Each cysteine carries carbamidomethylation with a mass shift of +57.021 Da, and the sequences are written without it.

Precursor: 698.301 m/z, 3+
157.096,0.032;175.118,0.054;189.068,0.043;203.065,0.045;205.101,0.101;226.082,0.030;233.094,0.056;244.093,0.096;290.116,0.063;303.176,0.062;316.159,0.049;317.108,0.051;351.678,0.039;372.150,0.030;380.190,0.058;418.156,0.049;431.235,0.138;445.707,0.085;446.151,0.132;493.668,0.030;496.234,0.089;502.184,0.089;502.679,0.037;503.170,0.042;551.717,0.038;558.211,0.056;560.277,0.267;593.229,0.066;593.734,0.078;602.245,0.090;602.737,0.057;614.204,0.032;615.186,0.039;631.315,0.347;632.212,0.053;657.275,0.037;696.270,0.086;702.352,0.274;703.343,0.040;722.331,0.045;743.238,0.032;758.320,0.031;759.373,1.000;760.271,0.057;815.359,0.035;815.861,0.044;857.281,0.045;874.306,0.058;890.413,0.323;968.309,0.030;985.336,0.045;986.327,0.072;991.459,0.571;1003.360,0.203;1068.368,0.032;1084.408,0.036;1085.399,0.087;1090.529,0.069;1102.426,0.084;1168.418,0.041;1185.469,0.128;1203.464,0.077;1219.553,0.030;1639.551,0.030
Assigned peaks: 175.12 = y1, 303.18 = y2, 431.24 = y3, 560.28 = y4, 631.32 = y5, 316.16 = y5++, 702.35 = y6, 351.68 = y6++, 759.37 = y7, 380.19 = y7++, 890.41 = y8, 445.71 = y8++, 991.46 = y9, 496.23 = y9++, 1090.53 = y10, 203.07 = b2, 317.11 = b3, 446.15 = b4, 503.17 = b5, 632.21 = b6, 760.27 = b7, 874.31 = b8, 1003.36 = b9, 1102.43 = b10, 1203.46 = b11, 722.33 = y13-H2O++, 815.36 = y15-H2O++, 815.86 = y15-NH3++, 614.20 = b6-H2O, 615.19 = b6-NH3, 743.24 = b7-NH3, 857.28 = b8-NH3, 985.34 = b9-H2O, 986.33 = b9-NH3, 1084.41 = b10-H2O, 1085.40 = b10-NH3, 1185.47 = b11-H2O, 418.16 = a4, 189.07 = int MG, 205.10 = int TM-CO, 226.08 = int NE-H2O, 233.09 = int TM, 244.09 = int NE, 290.12 = int TMG, 372.15 = int EQN
Top hit: DSNEGEQNEVTMGAAEQQR (high)
Modifications: none | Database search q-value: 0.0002 | Residues whose order the peaks leave open: D1-S2

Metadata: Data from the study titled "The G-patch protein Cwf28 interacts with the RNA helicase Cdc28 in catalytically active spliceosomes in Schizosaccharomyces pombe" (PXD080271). Organism(s): Schizosaccharomyces pombe. Sample conditions: strain: h- cwf28-TAP::KanMX4; genotype: Cwf28 C-terminally TAP-tagged; material: tandem affinity purification eluate from cells; treatment: bait: Cwf28-TAP; medium: YE + 5S, 32 °C; extract: tandem affinity purification, tryptic digest. Enzymatic digestion was performed using trypsin. Instrument and fragmentation method: LTQ Orbitrap Elite, HCD.